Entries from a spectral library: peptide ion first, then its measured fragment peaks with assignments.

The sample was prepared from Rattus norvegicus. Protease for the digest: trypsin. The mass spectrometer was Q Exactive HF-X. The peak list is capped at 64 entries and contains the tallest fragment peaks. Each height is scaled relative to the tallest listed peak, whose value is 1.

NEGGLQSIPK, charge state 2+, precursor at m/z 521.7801
203.070 (0.039)
213.520 (0.058)
216.100 (0.475) [a2]
226.080 (0.247) [b2-H2O]
226.120 (0.040)
226.150 (0.182)
227.070 (0.062) [b2-NH3]
228.140 (0.039)
242.150 (0.048) [int(LQ)]
244.090 (0.269) [b2]
244.170 (1.000) [y2]
245.170 (0.084)
254.080 (0.045)
272.140 (0.040)
272.170 (0.064)
284.090 (0.039) [b3-NH3]
284.130 (0.069)
297.160 (0.070)
299.060 (0.089)
301.060 (0.083)
301.120 (0.037) [b3]
311.170 (0.113)
315.170 (0.083)
329.180 (0.051)
339.170 (0.060)
355.170 (0.041)
356.190 (0.059)
357.250 (0.078) [y3]
358.140 (0.045) [b4]
365.220 (0.043)
367.160 (0.080)
368.190 (0.046)
372.220 (0.185)
393.210 (0.074)
408.190 (0.047)
410.240 (0.098)
424.260 (0.049)
425.220 (0.059)
426.200 (0.094)
439.710 (0.064)
443.230 (0.091)
444.280 (0.100) [y4]
481.220 (0.064)
490.230 (0.075)
530.770 (0.052)
532.290 (0.118)
538.300 (0.060)
555.320 (0.066) [y5-NH3]
556.310 (0.042)
564.240 (0.073)
572.340 (0.101) [y5]
582.250 (0.070) [b6-NH3]
595.290 (0.070)
604.290 (0.165)
612.310 (0.057)
629.340 (0.301)
634.250 (0.047)
713.360 (0.037)
741.350 (0.065)
742.450 (0.068) [y7]
743.380 (0.106)
745.340 (0.060)
799.470 (0.320) [y8]
938.490 (0.153)
How sure: confident

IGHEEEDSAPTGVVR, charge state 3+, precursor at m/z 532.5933
201.120 (0.045)
214.550 (0.061)
215.140 (0.028)
221.130 (0.089)
244.170 (0.028)
245.070 (0.023)
249.120 (0.032)
256.130 (0.045) [int(SAP)]
257.160 (0.074) [y2-NH3]
267.110 (0.062) [int(HE)]
274.190 (0.056) [y2]
288.200 (0.170)
289.210 (0.048)
308.170 (0.133) [b3]
314.690 (0.438) [y6(2+)]
324.130 (0.070) [int(GHE)]
327.200 (0.054)
332.160 (0.036)
348.150 (0.024) [b6(2+)]
355.200 (0.081) [int(PTGV)]
373.260 (0.038) [y3]
405.670 (0.037) [b7(2+)]
413.250 (0.027) [y4-NH3]
426.730 (0.022)
430.280 (0.388) [y4]
437.210 (0.080) [b4]
440.180 (0.078) [b8-H2O(2+)]
453.180 (0.066)
475.260 (0.038)
487.300 (0.028)
513.310 (0.024) [y5-H2O]
541.310 (0.167)
546.260 (0.024)
566.250 (0.095) [b5]
566.340 (0.045)
582.220 (0.056)
584.350 (0.029)
604.300 (0.028)
610.370 (0.186) [y6-H2O]
611.360 (0.083) [y6-NH3]
617.300 (0.071)
628.380 (1.000) [y6]
640.220 (0.035)
656.340 (0.025)
677.290 (0.028) [b6-H2O]
695.300 (0.100) [b6]
697.240 (0.057)
699.410 (0.045) [y7]
705.350 (0.042)
716.370 (0.041)
764.330 (0.025)
766.270 (0.059)
779.280 (0.033)
810.320 (0.101) [b7]
817.420 (0.132)
837.300 (0.031)
855.310 (0.032)
862.330 (0.022)
879.350 (0.151) [b8-H2O]
897.360 (0.134) [b8]
940.430 (0.024)
950.390 (0.076) [b9-H2O]
968.400 (0.058) [b9]
969.390 (0.037)
How sure: confident

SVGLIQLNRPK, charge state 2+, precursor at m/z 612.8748
226.120 (0.025) [b3-H2O]
226.150 (0.021)
227.170 (0.037)
228.130 (0.023)
242.150 (0.087) [int(IQ)]
244.130 (0.844) [b3]
244.160 (0.112)
245.130 (0.065)
258.150 (0.020)
270.180 (0.028) [int(VGL)]
271.150 (0.033) [int(NR)]
284.200 (0.063)
311.210 (0.022)
312.190 (0.032)
329.220 (0.336) [a4]
339.200 (0.072) [b4-H2O]
353.220 (0.034)
355.070 (0.033)
357.070 (0.040)
357.210 (0.348) [b4]
358.220 (0.037)
369.220 (0.043)
369.720 (0.068) [y6-NH3(2+)]
378.230 (0.068) [y6(2+)]
384.240 (0.037)
386.210 (0.027)
400.270 (0.077) [y3]
401.220 (0.033)
407.120 (0.020)
417.250 (0.024)
424.290 (0.022)
425.280 (0.024)
434.770 (0.131) [y7(2+)]
442.300 (0.058) [a5]
452.280 (0.043) [b5-H2O]
470.300 (0.047) [b5]
491.310 (0.054) [y8(2+)]
497.280 (0.056) [y4-NH3]
499.300 (0.023)
511.320 (0.022) [y9-NH3(2+)]
512.290 (0.059) [int(QLNR)]
514.310 (0.260) [y4]
519.820 (0.276) [y9(2+)]
520.330 (0.089)
569.360 (0.038) [y10(2+)]
610.360 (0.046) [y5-NH3]
625.380 (0.050)
627.390 (0.471) [y5]
721.400 (0.027)
737.440 (0.074)
738.430 (0.218) [y6-NH3]
740.440 (0.084)
755.450 (1.000) [y6]
766.420 (0.020)
785.440 (0.023)
795.490 (0.048)
833.500 (0.027)
851.510 (0.082) [y7-NH3]
868.540 (0.718) [y7]
910.550 (0.045)
981.610 (0.089) [y8]
1021.620 (0.078) [y9-NH3]
1038.640 (0.603) [y9]
1142.550 (0.021)
How sure: confident